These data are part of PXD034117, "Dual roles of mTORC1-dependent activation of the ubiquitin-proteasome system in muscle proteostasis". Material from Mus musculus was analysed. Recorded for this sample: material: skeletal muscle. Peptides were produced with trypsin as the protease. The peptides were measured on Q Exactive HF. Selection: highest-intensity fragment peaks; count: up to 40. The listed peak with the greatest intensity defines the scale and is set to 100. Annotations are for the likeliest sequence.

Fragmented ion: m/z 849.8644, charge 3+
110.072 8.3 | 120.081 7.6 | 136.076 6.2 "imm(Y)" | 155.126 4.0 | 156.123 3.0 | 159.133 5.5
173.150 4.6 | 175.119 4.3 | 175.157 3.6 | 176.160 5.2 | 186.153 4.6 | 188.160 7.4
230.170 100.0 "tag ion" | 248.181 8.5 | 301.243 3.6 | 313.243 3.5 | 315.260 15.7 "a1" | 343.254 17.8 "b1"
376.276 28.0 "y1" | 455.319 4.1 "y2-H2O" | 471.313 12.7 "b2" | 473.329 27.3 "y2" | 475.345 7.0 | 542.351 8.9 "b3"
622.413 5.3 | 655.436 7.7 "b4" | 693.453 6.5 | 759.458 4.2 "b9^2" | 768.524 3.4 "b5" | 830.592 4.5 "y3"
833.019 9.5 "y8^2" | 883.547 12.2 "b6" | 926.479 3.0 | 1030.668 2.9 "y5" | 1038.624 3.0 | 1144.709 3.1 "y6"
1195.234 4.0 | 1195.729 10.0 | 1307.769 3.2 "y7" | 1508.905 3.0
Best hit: [TMT6plex]-IQALLDK[TMT6plex]YNAEK[TMT6plex]PK[TMT6plex]
Certainty: 99%
Other contenders: none
Modifications: a TMT 6/10/11-plex tag on the N-terminus, a TMT 6/10/11-plex tag on K7, a TMT 6/10/11-plex tag on K12 and a TMT 6/10/11-plex tag on K14
Chemical formula: C106[13C]16H203N23[15N]4O30
Error: +4.2 ppm
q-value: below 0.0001
Source protein: Catalase (Cat, P24270)
Observed mass: 2546.571 Da
Order not shown by the fragments: A10-E11